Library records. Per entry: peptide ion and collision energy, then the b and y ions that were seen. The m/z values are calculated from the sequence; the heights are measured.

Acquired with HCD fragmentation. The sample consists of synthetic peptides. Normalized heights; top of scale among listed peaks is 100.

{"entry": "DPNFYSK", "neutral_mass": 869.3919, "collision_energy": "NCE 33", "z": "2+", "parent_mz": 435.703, "peakList": [[147.113, 67, "y1"], [213.087, 13, "b2"], [234.145, 100, "y2"], [327.130, 11, "b3"], [378.190, 40, "y6++"], [397.208, 53, "y3"], [474.198, 3, "b4"], [544.277, 41, "y4"], [658.320, 61, "y5"], [755.372, 7, "y6"]]}

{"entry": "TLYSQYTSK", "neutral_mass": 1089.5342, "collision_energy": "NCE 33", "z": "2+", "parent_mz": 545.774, "peakList": [[147.113, 6, "y1"], [215.139, 32, "b2"], [234.145, 9, "y2"], [335.193, 20, "y3"], [378.202, 1, "b3"], [498.256, 21, "y4"], [626.314, 10, "y5"], [713.346, 46, "y6"], [876.410, 100, "y7"], [989.494, 4, "y8"]]}

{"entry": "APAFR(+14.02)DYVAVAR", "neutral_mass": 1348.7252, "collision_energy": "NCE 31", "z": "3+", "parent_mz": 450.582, "peakList": [[169.097, 6, "b2"], [175.119, 8, "y1"], [246.156, 4, "y2"], [345.224, 7, "y3"], [416.262, 26, "y4"], [467.743, 2, "b8++"], [482.272, 2, "y8++"], [515.330, 5, "y5"], [555.806, 27, "y9++"], [591.325, 100, "y10++"], [639.851, 33, "y11++"], [672.346, 1, "b6"], [678.393, 4, "y6"], [793.420, 4, "y7"], [835.410, 3, "b7"], [934.478, 3, "b8"]]}

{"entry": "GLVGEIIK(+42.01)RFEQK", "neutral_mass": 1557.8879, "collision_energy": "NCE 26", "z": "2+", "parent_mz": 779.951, "peakList": [[147.113, 22, "y1"], [171.113, 19, "b2"], [270.181, 15, "b3"], [275.171, 49, "y2"], [327.203, 7, "b4"], [404.214, 11, "y3"], [456.245, 28, "b5"], [495.790, 1, "y7++"], [504.814, 6, "b9++"], [551.282, 14, "y4"], [552.332, 16, "y8++"], [569.329, 24, "b6"], [578.348, 2, "b10++"], [616.854, 12, "y9++"], [642.869, 11, "b11++"], [645.364, 80, "y10++"], [682.413, 11, "b7"], [694.898, 100, "y11++"], [706.898, 16, "b12++"], [707.383, 38, "y5"], [751.440, 9, "y12++"], [852.519, 13, "b8"], [877.489, 37, "y6"], [990.573, 52, "y7"], [1008.620, 20, "b9"], [1103.657, 32, "y8"], [1155.688, 19, "b10"], [1232.700, 12, "y9"], [1284.731, 89, "b11"], [1289.721, 49, "y10"], [1388.790, 5, "y11"], [1412.790, 30, "b12"]]}

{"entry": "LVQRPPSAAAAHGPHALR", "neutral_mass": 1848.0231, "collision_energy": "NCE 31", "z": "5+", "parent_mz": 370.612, "peakList": [[175.119, 37, "y1"], [213.160, 7, "b2"], [248.653, 11, "y4++"], [263.149, 5, "y7+++"], [286.828, 2, "y8+++"], [288.203, 7, "y2"], [310.507, 4, "y9+++"], [325.690, 19, "y6++"], [334.186, 5, "y10+++"], [359.240, 24, "y3"], [394.220, 60, "y7++"], [419.567, 2, "b13+++"], [425.251, 2, "b8++"], [429.738, 20, "y8++"], [451.578, 4, "y14+++"], [465.257, 23, "y9++"], [496.299, 13, "y4"], [500.775, 18, "y10++"], [503.611, 6, "y15+++"], [521.283, 4, "b16+++"], [536.294, 11, "y11++"], [546.297, 18, "y16+++"], [579.810, 7, "y12++"], [593.352, 52, "y5"], [628.336, 6, "y13++"], [628.847, 2, "b13++"], [650.373, 100, "y6"], [676.863, 9, "y14++"], [677.373, 5, "b14++"], [787.432, 22, "y7"], [858.469, 10, "y8"], [929.506, 4, "y9"], [1000.544, 2, "y10"]]}

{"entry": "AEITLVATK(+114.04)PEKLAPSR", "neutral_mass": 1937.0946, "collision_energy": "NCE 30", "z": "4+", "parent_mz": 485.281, "peakList": [[175.119, 4, "y1"], [180.106, 3, "y3++"], [201.087, 34, "b2"], [262.151, 1, "y2"], [314.171, 7, "b3"], [336.214, 2, "y6++"], [359.204, 23, "y3"], [400.735, 2, "y7++"], [414.238, 3, "y10+++"], [415.219, 20, "b4"], [430.241, 15, "y4"], [437.917, 2, "y11+++"], [449.261, 19, "y8++"], [470.940, 1, "y12+++"], [508.635, 1, "y13+++"], [528.303, 8, "b5"], [542.318, 2, "y14+++"], [543.325, 11, "y5"], [570.330, 25, "y9++"], [620.854, 35, "y10++"], [634.348, 1, "b11++"], [656.373, 100, "y11++"], [671.420, 6, "y6"], [698.408, 2, "b7"], [705.907, 54, "y12++"], [762.449, 22, "y13++"], [800.462, 3, "y7"], [812.973, 16, "y14++"], [882.499, 2, "b16++"], [897.515, 49, "y8"], [1139.653, 1, "y9"]]}

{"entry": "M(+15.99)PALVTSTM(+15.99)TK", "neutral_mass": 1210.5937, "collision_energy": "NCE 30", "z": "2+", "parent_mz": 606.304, "peakList": [[147.113, 31, "y1"], [245.095, 87, "b2"], [248.160, 13, "y2"], [316.133, 61, "b3"], [395.196, 6, "y3"], [429.217, 40, "b4"], [496.244, 13, "y4"], [528.285, 17, "b5"], [532.786, 24, "y10++"], [583.276, 24, "y5"], [684.323, 100, "y6"], [783.392, 90, "y7"], [896.476, 60, "y8"], [967.513, 33, "y9"], [1064.566, 24, "y10"]]}

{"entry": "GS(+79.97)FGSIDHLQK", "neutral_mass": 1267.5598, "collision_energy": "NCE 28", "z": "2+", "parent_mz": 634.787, "peakList": [[147.113, 43, "y1"], [275.171, 23, "y2"], [388.255, 16, "y3"], [449.243, 9, "y8++"], [522.777, 11, "y9++"], [525.314, 32, "y4"], [640.341, 38, "y5"], [753.425, 26, "y6"], [840.457, 23, "y7"], [897.479, 100, "y8"]]}

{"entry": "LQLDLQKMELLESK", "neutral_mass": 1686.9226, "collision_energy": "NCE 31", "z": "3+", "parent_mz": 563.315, "peakList": [[147.113, 9, "y1"], [234.145, 40, "y2"], [242.150, 61, "b2"], [355.234, 3, "b3"], [363.187, 12, "y3"], [470.261, 9, "b4"], [476.271, 12, "y4"], [489.270, 3, "y8++"], [553.300, 6, "y9++"], [589.356, 15, "y5"], [609.842, 22, "y10++"], [667.355, 30, "y11++"], [718.398, 16, "y6"], [723.897, 100, "y12++"], [787.927, 19, "y13++"], [849.439, 32, "y7"], [977.534, 26, "y8"], [1105.592, 11, "y9"], [1218.676, 2, "y10"]]}

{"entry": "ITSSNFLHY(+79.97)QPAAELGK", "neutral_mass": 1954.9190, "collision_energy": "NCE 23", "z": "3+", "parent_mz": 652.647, "peakList": [[147.113, 1, "y1"], [204.134, 1, "y2"], [215.139, 20, "b2"], [317.218, 2, "y3"], [343.198, 2, "y7++"], [446.261, 1, "y4"], [517.298, 1, "y5"], [588.335, 1, "y6"], [597.271, 3, "y10++"], [636.276, 3, "b10++"], [653.813, 3, "y11++"], [685.388, 10, "y7"], [727.347, 2, "y12++"], [784.369, 4, "y13++"], [827.885, 10, "y14++"], [871.401, 100, "y15++"], [921.925, 51, "y16++"], [1056.476, 1, "y9"], [1193.535, 1, "y10"]]}

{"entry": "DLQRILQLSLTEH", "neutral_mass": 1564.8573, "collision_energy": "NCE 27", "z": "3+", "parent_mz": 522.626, "peakList": [[156.077, 40, "y1"], [229.118, 25, "b2"], [250.129, 2, "y4++"], [257.143, 7, "b4++"], [285.119, 13, "y2"], [293.645, 5, "y5++"], [313.685, 15, "b5++"], [350.187, 10, "y6++"], [357.177, 4, "b3"], [370.227, 17, "b6++"], [386.167, 33, "y3"], [414.217, 5, "y7++"], [434.256, 40, "b7++"], [470.759, 2, "y8++"], [490.798, 10, "b8++"], [499.251, 35, "y4"], [513.278, 21, "b4"], [534.314, 7, "b9++"], [586.283, 100, "y5"], [605.351, 21, "y10++"], [626.362, 52, "b5"], [669.380, 99, "y11++"], [699.367, 65, "y6"], [739.446, 48, "b6"], [827.426, 19, "y7"], [867.505, 52, "b7"], [940.510, 4, "y8"], [980.589, 6, "b8"], [1053.594, 1, "y9"], [1067.621, 3, "b9"]]}

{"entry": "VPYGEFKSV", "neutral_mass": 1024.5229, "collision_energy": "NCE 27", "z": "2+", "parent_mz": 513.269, "peakList": [[118.086, 1, "y1"], [197.128, 9, "b2"], [205.118, 8, "y2"], [333.213, 2, "y3"], [360.192, 2, "b3"], [415.208, 4, "y7++"], [454.729, 6, "b8++"], [463.735, 100, "y8++"], [480.282, 3, "y4"], [546.256, 2, "b5"], [609.324, 1, "y5"], [666.346, 13, "y6"], [693.324, 2, "b6"], [821.419, 5, "b7"], [829.409, 17, "y7"], [926.462, 10, "y8"]]}

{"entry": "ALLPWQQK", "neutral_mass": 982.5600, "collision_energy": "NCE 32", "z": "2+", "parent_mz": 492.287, "peakList": [[147.113, 2, "y1"], [185.128, 54, "b2"], [275.171, 3, "y2"], [298.213, 6, "b3"], [343.685, 42, "y5++"], [400.227, 8, "y6++"], [403.230, 9, "y3"], [589.309, 14, "y4"], [686.362, 100, "y5"], [799.446, 18, "y6"]]}

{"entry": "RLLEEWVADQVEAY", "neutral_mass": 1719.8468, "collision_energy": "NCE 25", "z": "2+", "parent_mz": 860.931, "peakList": [[182.081, 70, "y1"], [253.118, 72, "y2"], [270.192, 4, "b2"], [382.161, 38, "y3"], [383.277, 13, "b3"], [463.758, 20, "b7++"], [481.229, 16, "y4"], [499.277, 19, "b8++"], [512.319, 14, "b4"], [556.790, 24, "b9++"], [609.288, 7, "y5"], [620.820, 87, "b10++"], [641.362, 26, "b5"], [670.354, 100, "b11++"], [724.315, 5, "y6"], [734.875, 89, "b12++"], [770.394, 47, "b13++"], [795.352, 12, "y7"], [827.441, 38, "b6"], [894.420, 5, "y8"], [926.509, 100, "b7"], [997.547, 54, "b8"], [1080.500, 3, "y9"], [1112.573, 30, "b9"], [1240.632, 51, "b10"], [1339.700, 52, "b11"], [1468.743, 26, "b12"], [1539.780, 4, "b13"]]}